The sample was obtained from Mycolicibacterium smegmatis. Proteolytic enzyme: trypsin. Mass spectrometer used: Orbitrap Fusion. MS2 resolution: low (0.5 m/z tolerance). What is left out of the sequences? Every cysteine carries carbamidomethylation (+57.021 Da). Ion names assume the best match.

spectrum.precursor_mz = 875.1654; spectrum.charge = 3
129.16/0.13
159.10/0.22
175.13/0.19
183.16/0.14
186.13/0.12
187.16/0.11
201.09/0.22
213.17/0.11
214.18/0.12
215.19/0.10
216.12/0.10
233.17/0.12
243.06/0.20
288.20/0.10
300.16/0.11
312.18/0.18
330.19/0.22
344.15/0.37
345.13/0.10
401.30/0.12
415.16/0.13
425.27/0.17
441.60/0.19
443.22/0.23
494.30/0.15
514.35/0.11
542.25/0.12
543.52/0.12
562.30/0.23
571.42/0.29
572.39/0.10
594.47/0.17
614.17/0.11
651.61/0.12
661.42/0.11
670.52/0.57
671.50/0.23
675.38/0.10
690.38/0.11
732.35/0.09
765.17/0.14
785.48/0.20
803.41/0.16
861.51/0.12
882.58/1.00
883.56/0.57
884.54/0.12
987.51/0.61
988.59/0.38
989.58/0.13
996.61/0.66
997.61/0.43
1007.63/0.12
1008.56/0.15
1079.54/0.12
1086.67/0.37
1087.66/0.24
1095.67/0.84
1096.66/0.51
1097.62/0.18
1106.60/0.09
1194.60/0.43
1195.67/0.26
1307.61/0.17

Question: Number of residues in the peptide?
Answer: Peptide length = 25 residues.

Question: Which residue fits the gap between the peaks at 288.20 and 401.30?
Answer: The distance between the peaks is 113.10, which fits the residue mass of leucine or isoleucine (L/I), 113.08.

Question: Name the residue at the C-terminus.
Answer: Arginine, written R.

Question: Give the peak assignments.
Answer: y1 (175.13), y2 (288.20), y3 (401.30), y4 (514.35), y5 (571.42), y6 (670.52), y7 (785.48), y8 (882.58), y9 (996.61), y10 (1095.67), y11 (1194.60), b7 (803.41), b9 (987.51), b9^2 (494.30), b10 (1086.67), b11^2 (594.47), b13^2 (651.61), b15^2 (765.17), b2-NH3 (183.16), b3-NH3 (330.19), b6 or y13^2 (690.38), y5 M+1 (572.39), y6 M+1 (671.50), y8 M+1 (883.56), b9 M+1 (988.59), y9 M+1 (997.61), b10 M+1 (1087.66), y10 M+1 (1096.66), y11 M+1 (1195.67)

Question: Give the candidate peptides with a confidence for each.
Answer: KAFLDDLAIVTGGQVVNPDVGLLLR
Assignment confidence: firm, 99%

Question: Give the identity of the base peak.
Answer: Peak at m/z 882.58, assigned y8: the last 8 residues (PDVGLLLR), charge 1+.

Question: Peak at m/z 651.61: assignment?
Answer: m/z 651.61 = b13^2; the first 13 residues (KAFLDDLAIVTGG), charge 2+.

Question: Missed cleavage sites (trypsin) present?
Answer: 1 in total, after K1.